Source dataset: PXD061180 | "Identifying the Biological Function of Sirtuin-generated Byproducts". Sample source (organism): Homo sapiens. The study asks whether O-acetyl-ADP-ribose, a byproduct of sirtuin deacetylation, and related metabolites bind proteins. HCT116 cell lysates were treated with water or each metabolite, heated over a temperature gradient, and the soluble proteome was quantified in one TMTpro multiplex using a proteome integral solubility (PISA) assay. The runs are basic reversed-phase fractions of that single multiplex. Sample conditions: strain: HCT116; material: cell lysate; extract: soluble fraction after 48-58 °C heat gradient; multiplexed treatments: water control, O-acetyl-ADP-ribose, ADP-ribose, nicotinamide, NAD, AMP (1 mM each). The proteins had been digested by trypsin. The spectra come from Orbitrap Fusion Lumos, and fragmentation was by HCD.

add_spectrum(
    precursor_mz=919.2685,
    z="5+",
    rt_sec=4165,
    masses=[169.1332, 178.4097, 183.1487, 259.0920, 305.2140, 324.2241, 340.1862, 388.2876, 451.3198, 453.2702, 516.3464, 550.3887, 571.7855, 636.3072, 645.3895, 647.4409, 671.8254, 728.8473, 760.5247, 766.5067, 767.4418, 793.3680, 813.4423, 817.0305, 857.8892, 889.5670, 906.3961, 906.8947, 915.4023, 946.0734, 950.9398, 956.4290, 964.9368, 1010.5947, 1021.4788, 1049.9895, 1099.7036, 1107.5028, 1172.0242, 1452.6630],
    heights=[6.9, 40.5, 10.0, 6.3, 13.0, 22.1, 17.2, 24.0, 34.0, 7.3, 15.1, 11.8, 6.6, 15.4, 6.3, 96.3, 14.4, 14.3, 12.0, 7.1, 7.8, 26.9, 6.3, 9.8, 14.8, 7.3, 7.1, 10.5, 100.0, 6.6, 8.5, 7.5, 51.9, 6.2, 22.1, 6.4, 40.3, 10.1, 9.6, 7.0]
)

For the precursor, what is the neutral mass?
4591.306 Da, where the mass equals 5 times (m/z − 1.00728).

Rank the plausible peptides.
1. (tmtpro)-LEEHAEEEANEEDVLGDETEEEETK(tmtpro)PIELPVK(tmtpro), high

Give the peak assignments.
m/z 259.0920: internal EE
m/z 305.2140: cleaved tag
m/z 324.2241: y3 2+
m/z 340.1862: internal PIE
m/z 451.3198: y1
m/z 453.2702: internal PIEL
m/z 550.3887: y2
m/z 571.7855: b7 2+
m/z 636.3072: b8 2+
m/z 647.4409: y3
m/z 671.8254: b9 2+
m/z 728.8473: b10 2+
m/z 760.5247: y4
m/z 766.5067: y8 2+
m/z 793.3680: b11 2+
m/z 813.4423: b4
m/z 817.0305: y9 2+
m/z 857.8892: b12 2+
m/z 889.5670: y5
m/z 906.3961: b13-H2O 2+
m/z 906.8947: b13-NH3 2+
m/z 915.4023: b13 2+
m/z 946.0734: y11 2+
m/z 956.4290: b14-NH3 2+
m/z 964.9368: b14 2+
m/z 1010.5947: y12 2+
m/z 1021.4788: b15 2+
m/z 1049.9895: b16 2+
m/z 1099.7036: y7
m/z 1107.5028: b17 2+
m/z 1172.0242: b18 2+

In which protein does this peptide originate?
SAP domain-containing ribonucleoprotein (SARNP, P82979), residues 42 to 73.

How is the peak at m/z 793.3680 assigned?
Peak m/z 793.3680 -> b11 2+: the first 11 residues (LEEHAEEEANE), charge 2+.

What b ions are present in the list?
b4, b7, b8, b9, b10, b11, b12, b13, b14, b15, b16, b17 and b18.

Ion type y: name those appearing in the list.
y1, y2, y3, y4, y5, y7, y8, y9, y11 and y12.